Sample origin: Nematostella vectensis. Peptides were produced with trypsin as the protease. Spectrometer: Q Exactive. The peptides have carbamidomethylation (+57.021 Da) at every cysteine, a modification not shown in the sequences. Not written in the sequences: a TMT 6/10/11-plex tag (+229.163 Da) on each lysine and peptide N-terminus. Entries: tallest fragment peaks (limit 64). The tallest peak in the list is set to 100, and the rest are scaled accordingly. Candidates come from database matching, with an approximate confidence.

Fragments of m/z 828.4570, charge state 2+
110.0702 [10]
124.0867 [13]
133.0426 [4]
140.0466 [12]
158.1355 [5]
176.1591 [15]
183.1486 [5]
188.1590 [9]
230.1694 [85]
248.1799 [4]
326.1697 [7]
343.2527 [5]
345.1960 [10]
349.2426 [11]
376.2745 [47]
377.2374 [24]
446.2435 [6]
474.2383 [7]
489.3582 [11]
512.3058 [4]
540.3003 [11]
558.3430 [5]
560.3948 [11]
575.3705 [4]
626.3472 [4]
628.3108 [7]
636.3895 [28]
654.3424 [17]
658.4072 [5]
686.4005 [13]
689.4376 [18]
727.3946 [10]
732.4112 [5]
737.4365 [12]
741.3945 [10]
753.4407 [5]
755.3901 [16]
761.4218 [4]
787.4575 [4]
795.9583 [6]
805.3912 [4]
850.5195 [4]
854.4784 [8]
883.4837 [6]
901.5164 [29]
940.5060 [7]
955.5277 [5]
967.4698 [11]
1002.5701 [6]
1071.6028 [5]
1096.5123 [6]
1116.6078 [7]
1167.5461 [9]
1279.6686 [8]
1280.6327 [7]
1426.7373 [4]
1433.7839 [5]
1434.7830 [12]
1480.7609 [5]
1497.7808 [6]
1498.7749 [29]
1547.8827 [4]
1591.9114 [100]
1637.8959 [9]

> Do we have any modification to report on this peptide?
The answer is no.

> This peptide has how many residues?
Its length is 10 residues.

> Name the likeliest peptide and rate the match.
FYNTPDEAIK
P(correct): 99%
Not ruled out: none

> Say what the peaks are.
376.27 y1, 489.36 y2, 560.39 y3, 689.44 y4, 901.52 y6, 1002.57 y7, 1116.61 y8, 1279.67 y9, 377.24 b1, 540.30 b2, 654.34 b3, 755.39 b4, 967.47 b6, 1096.51 b7, 1167.55 b8, 1280.63 b9, 349.24 a1, 512.31 a2, 626.35 a3, 727.39 a4, 230.17 intact tag

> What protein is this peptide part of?
Succinyl-CoA:3-ketoacid-coenzyme A transferase (NEMVEDRAFT_v1g180278, A7RNT1), residues 42 to 51; number of other genes with the same peptide: 1.